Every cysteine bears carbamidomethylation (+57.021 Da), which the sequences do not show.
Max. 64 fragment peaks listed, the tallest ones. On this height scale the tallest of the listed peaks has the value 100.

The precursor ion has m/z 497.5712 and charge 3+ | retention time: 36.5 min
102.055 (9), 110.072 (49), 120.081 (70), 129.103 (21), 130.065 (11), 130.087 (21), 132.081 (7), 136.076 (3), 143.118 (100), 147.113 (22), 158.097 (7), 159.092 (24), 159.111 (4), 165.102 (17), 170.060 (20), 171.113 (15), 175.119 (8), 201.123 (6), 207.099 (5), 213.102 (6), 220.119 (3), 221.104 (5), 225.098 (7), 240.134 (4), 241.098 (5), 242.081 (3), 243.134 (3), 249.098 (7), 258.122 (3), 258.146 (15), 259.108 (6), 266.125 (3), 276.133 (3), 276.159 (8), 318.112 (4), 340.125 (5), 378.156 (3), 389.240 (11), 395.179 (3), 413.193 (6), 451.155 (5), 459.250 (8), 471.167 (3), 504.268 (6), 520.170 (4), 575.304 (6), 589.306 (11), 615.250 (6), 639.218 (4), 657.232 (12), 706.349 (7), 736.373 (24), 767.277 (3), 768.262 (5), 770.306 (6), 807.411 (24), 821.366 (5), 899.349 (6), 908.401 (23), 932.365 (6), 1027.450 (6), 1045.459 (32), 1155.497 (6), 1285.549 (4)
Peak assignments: {"y1 +K": 147.113, "y2 +E": 276.159, "y3 +L": 389.240, "y4 +D": 504.268, "y5 +A": 575.304, "y6 +M": 706.349, "y7 +D": 821.366, "y8 +S": 908.401, "y9 +H": 1045.459, "b2 +AV": 171.113, "y1-H2O": 129.103, "y1-NH3": 130.087, "y2-H2O": 258.146, "y9-H2O": 1027.450, "y10-H2O": 1155.497, "a2": 143.118, "internal HS": 225.098, "internal LE": 243.134, "internal QH": 266.125, "internal FQ": 276.133, "internal DMA": 318.112, "internal HSD": 340.125, "internal FQH": 413.193, "internal HSDM": 471.167, "imm. E": 102.055, "imm. H": 110.072, "imm. F": 120.081}
Suggested sequence: AVFQHSDMADLEK
P(correct): 99%
Competing matches: n/a
Modifications: none; Calculated monoisotopic mass: 1489.6871 Da; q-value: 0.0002; Protein match: 8-amino-7-ketopelargonate synthase (TPE_1885, S6A8S9); Location: 145-157; Order not shown by the fragments: A1-V2, F3-Q4

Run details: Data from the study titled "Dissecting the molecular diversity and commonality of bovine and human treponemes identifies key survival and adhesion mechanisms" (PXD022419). Sample details: organism: Treponema pedis; material: cell pellet. Protease used: trypsin. Instrument: Q Exactive.